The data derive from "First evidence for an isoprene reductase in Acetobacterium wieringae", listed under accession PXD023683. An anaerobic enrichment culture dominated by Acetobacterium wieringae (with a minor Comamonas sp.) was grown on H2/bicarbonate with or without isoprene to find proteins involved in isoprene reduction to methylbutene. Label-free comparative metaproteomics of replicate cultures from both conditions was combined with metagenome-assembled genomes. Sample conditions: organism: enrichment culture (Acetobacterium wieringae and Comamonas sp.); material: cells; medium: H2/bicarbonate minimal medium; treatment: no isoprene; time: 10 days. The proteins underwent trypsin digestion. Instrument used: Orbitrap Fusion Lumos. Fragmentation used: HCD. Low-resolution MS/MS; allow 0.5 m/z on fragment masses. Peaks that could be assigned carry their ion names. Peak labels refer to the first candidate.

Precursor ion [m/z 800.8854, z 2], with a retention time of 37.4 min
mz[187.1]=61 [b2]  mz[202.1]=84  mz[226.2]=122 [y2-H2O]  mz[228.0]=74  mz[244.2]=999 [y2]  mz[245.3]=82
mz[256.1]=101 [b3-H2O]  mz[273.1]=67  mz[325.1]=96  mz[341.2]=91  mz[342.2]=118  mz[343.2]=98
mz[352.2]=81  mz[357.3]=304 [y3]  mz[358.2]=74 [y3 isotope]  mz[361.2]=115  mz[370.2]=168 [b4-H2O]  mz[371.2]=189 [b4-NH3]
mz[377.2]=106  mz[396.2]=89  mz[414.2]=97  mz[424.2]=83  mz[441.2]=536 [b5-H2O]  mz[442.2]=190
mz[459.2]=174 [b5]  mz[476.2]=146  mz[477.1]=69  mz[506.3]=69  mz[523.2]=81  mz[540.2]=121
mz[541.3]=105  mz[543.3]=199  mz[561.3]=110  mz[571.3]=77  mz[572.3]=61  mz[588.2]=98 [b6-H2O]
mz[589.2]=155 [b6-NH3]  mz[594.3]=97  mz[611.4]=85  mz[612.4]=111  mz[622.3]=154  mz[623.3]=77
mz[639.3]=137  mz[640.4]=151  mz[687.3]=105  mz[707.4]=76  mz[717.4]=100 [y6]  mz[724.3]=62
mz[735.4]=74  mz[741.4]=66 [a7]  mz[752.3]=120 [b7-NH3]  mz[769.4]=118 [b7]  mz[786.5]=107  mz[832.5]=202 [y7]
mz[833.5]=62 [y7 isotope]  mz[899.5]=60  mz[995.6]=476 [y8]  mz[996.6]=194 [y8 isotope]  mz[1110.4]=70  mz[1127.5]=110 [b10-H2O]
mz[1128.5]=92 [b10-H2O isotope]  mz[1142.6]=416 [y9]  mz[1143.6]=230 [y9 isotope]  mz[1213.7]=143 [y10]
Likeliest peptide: EGSNAFYDNFVIPK
Confidence: 99%
Molecular formula: C74H105N17O23 | Error: -0.4 ppm | Explained intensity: 58% | Cleavages seen: 8 of 13 | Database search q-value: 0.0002 | Measured neutral mass: 1599.756 Da